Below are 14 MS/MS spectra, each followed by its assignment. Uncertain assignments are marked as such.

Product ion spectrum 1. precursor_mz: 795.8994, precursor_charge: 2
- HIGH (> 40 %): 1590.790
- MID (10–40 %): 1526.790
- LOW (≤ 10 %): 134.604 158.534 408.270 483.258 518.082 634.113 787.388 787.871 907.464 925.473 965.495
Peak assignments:
- y9, 907.464
- b10, 925.473
- precursor-NH3++, 787.388
- precursor, 1590.790
Call: NGQAANKAAVTM[Oxidation]PSSK
Confidence: 60%
Alternatives: none of these, probability 40%

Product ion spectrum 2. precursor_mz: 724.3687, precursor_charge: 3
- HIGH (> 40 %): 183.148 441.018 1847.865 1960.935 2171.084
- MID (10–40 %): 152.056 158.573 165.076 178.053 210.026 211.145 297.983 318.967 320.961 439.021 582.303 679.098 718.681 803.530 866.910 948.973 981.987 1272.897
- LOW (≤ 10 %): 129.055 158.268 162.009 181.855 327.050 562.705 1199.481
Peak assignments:
- y15++, 866.910
- y16 +D, 1847.865
- y17 +L, 1960.935
- b2 +PL, 211.145
- a2, 183.148
- precursor-NH3+++, 718.681
- precursor, 2171.084
Call: PLLDSFTVDHTRM[Oxidation]EAPAVR
Confidence: 60%
Alternatives: none of these, probability 40%

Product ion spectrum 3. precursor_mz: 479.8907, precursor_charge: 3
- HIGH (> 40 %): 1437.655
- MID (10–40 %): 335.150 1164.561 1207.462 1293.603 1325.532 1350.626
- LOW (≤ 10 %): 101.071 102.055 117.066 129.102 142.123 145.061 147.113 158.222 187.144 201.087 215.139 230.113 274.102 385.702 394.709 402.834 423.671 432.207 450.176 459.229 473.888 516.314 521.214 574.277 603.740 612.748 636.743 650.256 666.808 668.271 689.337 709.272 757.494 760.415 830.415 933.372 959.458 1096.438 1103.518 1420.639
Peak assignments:
- y2 +C[Carbamidomethyl]R, 335.150
- y3 +D, 450.176
- y4 +A, 521.214
- y5 +E, 650.256
- y9, 1164.561
- y10 +E, 1293.603
- y11 +G, 1350.626
- b2 +SG, 145.061
- b3 +E, 274.102
- b6 +MRK, 689.337
- b7++ +V, 394.709
- b8++ +E, 459.229
- b10 +AD, 1103.518
- y9-NH3++, 574.277
- y11-H2O++, 666.808
- b7-H2O++, 385.702
- a2, 117.066
- precursor-H2O+++, 473.888
- precursor, 1437.655
- imm. E, 102.055
Call: SGEMRKVEADC[Carbamidomethyl]R
Confidence: 99%
PTMs: carbamidomethylation on C11
Calculated monoisotopic mass: 1436.6500 Da
Bonds covered: 8 of 11
Protein match: Large ribosomal subunit protein uL2 (rplB, P60424)
Stretches of unproven order: M4-K6, C11-R12

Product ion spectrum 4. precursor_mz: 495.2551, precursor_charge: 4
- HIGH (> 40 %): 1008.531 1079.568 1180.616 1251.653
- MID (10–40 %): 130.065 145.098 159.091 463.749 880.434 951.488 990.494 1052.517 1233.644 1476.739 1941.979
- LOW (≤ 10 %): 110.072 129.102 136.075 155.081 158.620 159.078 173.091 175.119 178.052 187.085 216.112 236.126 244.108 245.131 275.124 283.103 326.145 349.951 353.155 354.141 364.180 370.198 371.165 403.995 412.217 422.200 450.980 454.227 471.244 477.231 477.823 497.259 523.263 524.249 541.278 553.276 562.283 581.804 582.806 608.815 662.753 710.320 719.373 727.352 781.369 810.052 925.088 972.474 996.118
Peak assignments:
- y10, 1008.531
- y11 +A, 1079.568
- y12 +T, 1180.616
- y13 +A, 1251.653
- y14++ +W, 719.373
- b4, 371.165
- b6 +LG, 541.278
- b7 +W, 727.352
- y1-H2O, 129.102
- y12-H2O++, 581.804
- y13-H2O, 1233.644
- y15-H2O, 1476.739
- b3-NH3, 283.103
- b4-H2O, 353.155
- b4-NH3, 354.141
- b6-H2O, 523.263
- b6-NH3, 524.249
- b7-NH3, 710.320
- internal AT-CO, 145.098
- internal AT-H2O, 155.081
- internal AT, 173.091
- internal GW-CO, 216.112
- internal GW, 244.108
- imm. W, 159.091
Call: QGNALGWATAGGSGFRGSRK
Confidence: 90%
PTMs: none
Calculated monoisotopic mass: 1976.9929 Da
Bonds covered: 6 of 19
Protein match: Small ribosomal subunit protein uS11 (rpsK, P0A7S1)
Stretches of unproven order: Q1-A4, L5-G6, G11-K20

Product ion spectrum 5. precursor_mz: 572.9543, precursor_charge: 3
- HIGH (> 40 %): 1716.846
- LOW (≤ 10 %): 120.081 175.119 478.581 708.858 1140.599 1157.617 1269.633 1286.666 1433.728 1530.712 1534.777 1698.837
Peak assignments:
- y1 +R, 175.119
- y9, 1157.617
- y10 +E, 1286.666
- y11 +F, 1433.728
- y11+++, 478.581
- y12 +T, 1534.777
- y9-NH3, 1140.599
- y10-NH3, 1269.633
- y11-NH3++, 708.858
- precursor, 1716.846
- imm. F, 120.081
Call: [Gln->pyro-Glu]-QATFEEMIARRPER
Confidence: 90%
PTMs: cyclisation to pyroglutamate on the N-terminus
Calculated monoisotopic mass: 1715.8413 Da
Bonds covered: 5 of 13
Protein match: Large ribosomal subunit protein uL13 (rplM, P0AA12)
Stretches of unproven order: Q1-A2, E6-E13

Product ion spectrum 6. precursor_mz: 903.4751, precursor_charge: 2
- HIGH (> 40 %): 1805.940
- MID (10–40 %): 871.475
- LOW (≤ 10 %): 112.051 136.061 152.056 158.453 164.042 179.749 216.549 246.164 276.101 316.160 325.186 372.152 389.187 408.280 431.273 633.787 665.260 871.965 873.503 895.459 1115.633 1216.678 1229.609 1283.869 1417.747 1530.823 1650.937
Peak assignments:
- y3 +KQR, 431.273
- y7, 873.503
- y9 +EI, 1115.633
- y10 +T, 1216.678
- y12 +NS, 1417.747
- y13 +L, 1530.823
- b2 +M[Oxidation]Q, 276.101
- b3 +L, 389.187
- b3-CH4SO, 325.186
- b3-NH3, 372.152
Call: M[Oxidation]QLNSTEISELIKQR
Confidence: 90%
PTMs: oxidation on M1
Calculated monoisotopic mass: 1804.9353 Da
Bonds covered: 6 of 14
Protein match: ATP synthase subunit alpha (atpA, P0ABB2)
Stretches of unproven order: M1-Q2, N4-S5, E7-I8, S9-I12, K13-R15

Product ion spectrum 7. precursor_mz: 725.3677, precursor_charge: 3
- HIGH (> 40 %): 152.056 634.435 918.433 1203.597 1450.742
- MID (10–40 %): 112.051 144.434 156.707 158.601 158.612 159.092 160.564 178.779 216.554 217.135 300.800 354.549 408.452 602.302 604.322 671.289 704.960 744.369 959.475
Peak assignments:
- y11, 959.475
- y13 +PF, 1203.597
- y13++, 602.302
- b8, 744.369
Call: NM[Oxidation]VGAVVGVQPFGGEGLSGTGPK
Confidence: 60%
Alternatives: none of these, probability 40%

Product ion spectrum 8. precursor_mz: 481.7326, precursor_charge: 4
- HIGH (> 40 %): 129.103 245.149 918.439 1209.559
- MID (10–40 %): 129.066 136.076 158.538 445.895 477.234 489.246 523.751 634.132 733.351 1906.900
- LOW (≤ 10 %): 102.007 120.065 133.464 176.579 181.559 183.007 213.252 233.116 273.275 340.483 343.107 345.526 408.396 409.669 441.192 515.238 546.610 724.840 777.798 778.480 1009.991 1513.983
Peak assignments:
- y4++, 245.149
- y6 +ED, 733.351
- y8 +NA, 918.439
- y9++ +Q, 523.751
- y10 +Y, 1209.559
- y12+++ +KQ, 489.246
- y9-NH3++, 515.238
- y12-NH3++, 724.840
- b3-NH3, 343.107
- b4-H2O, 441.192
- precursor-H2O++++, 477.234
- imm. Y, 136.076
Call: QC[Carbamidomethyl]AVKQYQNAEDTRGR
Confidence: 90%
PTMs: carbamidomethylation on C2
Calculated monoisotopic mass: 1922.9017 Da
Bonds covered: 6 of 15
Protein match: NADH-quinone oxidoreductase subunit G (nuoG, Q8XCX2)
Stretches of unproven order: Q1-V4, K5-Q6, N9-A10, E11-D12, T13-R16

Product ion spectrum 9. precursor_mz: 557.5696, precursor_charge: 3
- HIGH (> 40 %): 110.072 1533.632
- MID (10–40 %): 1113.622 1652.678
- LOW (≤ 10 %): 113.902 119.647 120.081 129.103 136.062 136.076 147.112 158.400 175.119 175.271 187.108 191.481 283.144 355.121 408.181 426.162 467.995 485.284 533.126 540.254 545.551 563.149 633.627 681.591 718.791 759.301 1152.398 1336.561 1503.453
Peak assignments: no assignments
Call: not identified

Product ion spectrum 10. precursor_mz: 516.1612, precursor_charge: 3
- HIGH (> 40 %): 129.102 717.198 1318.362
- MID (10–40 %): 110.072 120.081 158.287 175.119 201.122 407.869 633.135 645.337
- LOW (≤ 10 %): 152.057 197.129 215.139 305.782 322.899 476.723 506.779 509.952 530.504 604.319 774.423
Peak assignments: no assignments
Call: unidentified

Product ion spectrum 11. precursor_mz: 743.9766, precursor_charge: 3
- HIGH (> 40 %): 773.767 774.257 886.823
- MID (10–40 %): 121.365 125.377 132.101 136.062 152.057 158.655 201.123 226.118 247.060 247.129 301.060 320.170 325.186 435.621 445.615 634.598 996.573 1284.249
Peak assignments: no assignments
Call: no peptide assigned

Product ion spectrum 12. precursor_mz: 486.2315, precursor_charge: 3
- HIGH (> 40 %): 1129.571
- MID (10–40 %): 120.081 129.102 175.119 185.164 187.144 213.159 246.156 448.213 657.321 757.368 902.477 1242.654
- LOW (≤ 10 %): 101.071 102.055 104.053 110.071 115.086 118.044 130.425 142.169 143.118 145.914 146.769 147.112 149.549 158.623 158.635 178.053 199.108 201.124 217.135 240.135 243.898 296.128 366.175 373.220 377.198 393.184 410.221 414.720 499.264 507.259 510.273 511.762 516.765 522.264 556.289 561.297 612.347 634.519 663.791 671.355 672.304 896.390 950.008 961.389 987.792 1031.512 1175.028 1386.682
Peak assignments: no assignments
Call: unidentified

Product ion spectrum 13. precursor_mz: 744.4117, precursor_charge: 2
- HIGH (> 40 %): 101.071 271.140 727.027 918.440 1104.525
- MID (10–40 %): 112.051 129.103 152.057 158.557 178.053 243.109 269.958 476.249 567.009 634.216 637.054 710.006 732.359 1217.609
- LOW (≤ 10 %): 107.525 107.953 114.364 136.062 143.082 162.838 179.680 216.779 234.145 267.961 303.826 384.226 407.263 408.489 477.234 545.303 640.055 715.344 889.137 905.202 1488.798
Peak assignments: no assignments
Call: unidentified

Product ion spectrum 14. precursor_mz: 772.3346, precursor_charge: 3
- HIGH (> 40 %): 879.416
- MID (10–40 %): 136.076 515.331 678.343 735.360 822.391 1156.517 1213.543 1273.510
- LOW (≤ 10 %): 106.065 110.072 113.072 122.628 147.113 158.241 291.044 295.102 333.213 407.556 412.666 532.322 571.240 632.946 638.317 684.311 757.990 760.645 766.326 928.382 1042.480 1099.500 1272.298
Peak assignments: no assignments
Call: unidentified

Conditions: In terms of species, the sample is from Escherichia coli. The study asks which proteins localize E. coli mRNAs to the cell poles. Polar transcripts tagged with MS2 binding sites, or an untagged binding-site control, were expressed in a minicell-producing strain. Proteins bound to MS2-GFP were pulled down from purified minicells with anti-GFP and identified by LC-MS/MS. Enzyme used for proteolysis: trypsin. Run on Q Exactive Plus. Processing: isotope clusters collapsed and converted to charge 1; other peaks left as measured.